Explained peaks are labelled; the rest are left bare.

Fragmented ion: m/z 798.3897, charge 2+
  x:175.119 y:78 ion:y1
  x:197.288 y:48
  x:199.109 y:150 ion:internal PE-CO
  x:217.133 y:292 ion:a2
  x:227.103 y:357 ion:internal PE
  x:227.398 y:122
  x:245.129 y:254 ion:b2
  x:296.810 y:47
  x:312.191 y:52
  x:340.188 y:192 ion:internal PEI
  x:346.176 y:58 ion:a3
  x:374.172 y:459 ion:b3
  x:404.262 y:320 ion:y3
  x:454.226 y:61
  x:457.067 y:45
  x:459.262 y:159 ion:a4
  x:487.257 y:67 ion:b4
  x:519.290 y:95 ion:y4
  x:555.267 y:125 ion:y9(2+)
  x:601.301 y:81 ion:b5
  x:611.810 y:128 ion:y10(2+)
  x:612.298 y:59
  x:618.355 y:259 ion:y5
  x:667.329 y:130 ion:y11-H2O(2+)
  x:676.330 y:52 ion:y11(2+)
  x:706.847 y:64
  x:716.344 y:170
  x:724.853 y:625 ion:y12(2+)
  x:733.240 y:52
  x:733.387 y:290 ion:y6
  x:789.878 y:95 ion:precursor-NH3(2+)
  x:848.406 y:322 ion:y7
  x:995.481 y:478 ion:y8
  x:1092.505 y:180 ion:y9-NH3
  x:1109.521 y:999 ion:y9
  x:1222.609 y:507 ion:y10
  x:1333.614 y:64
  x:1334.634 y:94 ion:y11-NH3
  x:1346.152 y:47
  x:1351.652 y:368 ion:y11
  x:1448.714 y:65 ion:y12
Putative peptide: FPEINFDDVDKTR [firm]
Modified residues: none
Formula: C71H106N18O24
Calculated mass: 1594.7627 Da
Precursor error: +1.3 ppm
Matched intensity: 90%
Bond coverage: 11 of 12
Species: Streptococcus pneumoniae
Observed mass: 1594.765 Da
Peptide ends: one end was not made by the enzyme
Residues the ladder does not order: K11-T12

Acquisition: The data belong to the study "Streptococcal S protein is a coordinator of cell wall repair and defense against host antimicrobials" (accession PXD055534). Material from Streptococcus pneumoniae D39 was analysed. Recorded for this sample: strain: D39; material: cell lysate; medium: C+Y medium; time: exponential phase (OD600 0.2); extract: GFP-Trap pull-down. Digestion enzyme: trypsin. Tandem mass spectra were obtained on Orbitrap Exploris 480.